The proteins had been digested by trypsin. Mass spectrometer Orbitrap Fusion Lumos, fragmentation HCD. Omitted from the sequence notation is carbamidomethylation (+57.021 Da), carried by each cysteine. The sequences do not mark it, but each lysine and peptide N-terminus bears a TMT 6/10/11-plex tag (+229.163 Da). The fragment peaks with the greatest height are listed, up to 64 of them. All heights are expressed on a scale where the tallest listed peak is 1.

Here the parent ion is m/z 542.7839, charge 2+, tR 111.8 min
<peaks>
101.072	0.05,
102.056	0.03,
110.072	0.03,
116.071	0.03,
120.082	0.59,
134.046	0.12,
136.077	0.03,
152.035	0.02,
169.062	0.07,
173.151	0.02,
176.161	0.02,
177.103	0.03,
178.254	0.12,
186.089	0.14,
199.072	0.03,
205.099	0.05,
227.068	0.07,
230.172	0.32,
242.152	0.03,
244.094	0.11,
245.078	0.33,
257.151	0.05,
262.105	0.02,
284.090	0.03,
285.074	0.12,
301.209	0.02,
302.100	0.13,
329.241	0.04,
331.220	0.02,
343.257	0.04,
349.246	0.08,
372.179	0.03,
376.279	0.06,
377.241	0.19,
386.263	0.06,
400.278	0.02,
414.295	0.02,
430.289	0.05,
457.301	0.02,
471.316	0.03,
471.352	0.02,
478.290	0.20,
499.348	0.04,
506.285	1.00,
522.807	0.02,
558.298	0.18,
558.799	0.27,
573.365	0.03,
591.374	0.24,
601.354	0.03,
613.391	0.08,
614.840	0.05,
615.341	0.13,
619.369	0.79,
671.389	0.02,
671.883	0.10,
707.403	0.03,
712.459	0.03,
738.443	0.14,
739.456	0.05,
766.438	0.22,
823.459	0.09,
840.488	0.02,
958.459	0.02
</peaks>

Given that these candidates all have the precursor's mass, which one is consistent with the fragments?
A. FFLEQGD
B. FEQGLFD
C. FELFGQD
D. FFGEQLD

Candidate C, FELFGQD.

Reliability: very high
Ions assigned: 101.072 (imm. Q) | 102.056 (imm. E) | 120.082 (imm. F) | 134.046 (y1) | 177.103 (int(FG-CO)) | 186.089 (int(GQ)) | 205.099 (int(FG)) | 230.172 (intact tag) | 244.094 (y2-H2O) | 245.078 (y2-NH3) | 262.105 (y2) | 302.100 (y3-NH3) | 349.246 (a1) | 377.241 (b1) | 478.290 (a2) | 506.285 (b2) | 591.374 (a3) | 601.354 (b3-H2O) | 619.369 (b3) | 738.443 (a4) | 766.438 (b4) | 823.459 (b5)